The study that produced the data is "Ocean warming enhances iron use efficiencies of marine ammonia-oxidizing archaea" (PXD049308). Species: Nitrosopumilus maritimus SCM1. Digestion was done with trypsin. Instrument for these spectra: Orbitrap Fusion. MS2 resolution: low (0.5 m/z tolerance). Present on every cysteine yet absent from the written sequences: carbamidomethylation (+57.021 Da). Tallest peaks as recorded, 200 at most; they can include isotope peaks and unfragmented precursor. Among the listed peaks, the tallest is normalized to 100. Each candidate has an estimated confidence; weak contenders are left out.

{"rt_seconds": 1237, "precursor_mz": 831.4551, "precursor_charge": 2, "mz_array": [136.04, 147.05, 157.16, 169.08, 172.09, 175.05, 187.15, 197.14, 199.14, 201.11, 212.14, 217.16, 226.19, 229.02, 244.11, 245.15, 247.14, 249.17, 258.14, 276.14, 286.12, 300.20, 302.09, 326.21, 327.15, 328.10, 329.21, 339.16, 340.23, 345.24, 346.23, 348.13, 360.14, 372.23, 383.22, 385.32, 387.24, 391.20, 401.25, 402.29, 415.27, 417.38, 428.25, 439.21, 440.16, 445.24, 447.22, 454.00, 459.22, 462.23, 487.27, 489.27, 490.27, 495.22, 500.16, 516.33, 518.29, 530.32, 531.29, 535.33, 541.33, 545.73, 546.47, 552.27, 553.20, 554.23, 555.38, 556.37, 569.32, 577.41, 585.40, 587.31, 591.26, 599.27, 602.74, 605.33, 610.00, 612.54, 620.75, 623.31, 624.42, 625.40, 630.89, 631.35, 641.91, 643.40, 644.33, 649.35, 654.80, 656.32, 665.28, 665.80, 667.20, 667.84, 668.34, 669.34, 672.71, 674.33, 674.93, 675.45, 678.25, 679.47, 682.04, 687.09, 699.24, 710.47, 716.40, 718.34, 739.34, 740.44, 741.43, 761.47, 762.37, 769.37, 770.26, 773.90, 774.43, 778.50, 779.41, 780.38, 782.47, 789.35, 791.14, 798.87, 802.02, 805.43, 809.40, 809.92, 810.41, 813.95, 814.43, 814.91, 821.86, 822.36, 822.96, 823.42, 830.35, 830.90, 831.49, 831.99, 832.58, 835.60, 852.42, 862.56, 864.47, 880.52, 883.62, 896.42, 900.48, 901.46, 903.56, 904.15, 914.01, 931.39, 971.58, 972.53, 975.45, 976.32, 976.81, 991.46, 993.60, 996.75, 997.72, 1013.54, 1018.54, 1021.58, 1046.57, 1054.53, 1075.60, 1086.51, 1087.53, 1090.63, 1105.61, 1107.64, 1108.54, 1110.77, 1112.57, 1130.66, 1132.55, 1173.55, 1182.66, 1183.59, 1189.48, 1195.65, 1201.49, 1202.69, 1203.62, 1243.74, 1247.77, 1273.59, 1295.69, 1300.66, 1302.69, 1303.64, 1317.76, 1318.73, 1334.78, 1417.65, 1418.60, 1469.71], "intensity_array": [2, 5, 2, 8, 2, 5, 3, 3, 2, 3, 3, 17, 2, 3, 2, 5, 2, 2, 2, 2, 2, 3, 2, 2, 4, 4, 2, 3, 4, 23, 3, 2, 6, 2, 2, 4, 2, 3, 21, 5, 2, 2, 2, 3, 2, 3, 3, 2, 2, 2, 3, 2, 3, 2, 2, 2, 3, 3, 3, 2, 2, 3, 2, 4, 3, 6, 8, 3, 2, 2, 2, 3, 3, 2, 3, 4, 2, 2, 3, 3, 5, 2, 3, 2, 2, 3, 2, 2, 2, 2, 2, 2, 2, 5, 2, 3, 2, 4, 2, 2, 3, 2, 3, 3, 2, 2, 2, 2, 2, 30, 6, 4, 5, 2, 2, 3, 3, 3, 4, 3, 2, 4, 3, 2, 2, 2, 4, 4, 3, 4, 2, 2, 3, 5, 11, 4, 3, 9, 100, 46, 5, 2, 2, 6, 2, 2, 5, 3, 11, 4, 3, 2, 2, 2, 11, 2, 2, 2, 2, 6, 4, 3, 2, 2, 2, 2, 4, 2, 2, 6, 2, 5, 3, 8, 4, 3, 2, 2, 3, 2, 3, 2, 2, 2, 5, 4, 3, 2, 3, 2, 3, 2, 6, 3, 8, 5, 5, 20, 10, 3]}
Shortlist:
1. NGGVSHNLTLNPLPTK, probability 99%
PTMs: none; Chemical formula: C72H120N22O23; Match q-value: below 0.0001; From protein: Histidine kinase (Nmar_0656, A9A3C3); Neutral mass: 1660.896 Da
Ion assignments: 345.24: y3; 1107.64: b11; 1317.76: b13; 555.38: y5; 862.56: b9-18; 624.42: y11(2+); 883.62: y8; 1334.78: y12; 1318.73: b13 iso1; 147.05: y1; 1090.63: b11-17; 762.37: b8-17; 779.41: b8; 993.60: b10; 552.27: b6; 761.47: b8-18; 1108.54: b11 iso1; 1110.77: y10; 1247.77: y11; 229.02: b3; 669.34: y6; 201.11: a3; 556.37: y5 iso1; 780.38: b8 iso1; 212.14: b3-17; 300.20: a4; 996.75: y9; 649.35: b7-17; 782.47: y7; 1300.66: b13-17; 880.52: b9; 997.72: y9 iso1; 387.24: a5; 535.33: b6-17; 172.09: b2; 415.27: b5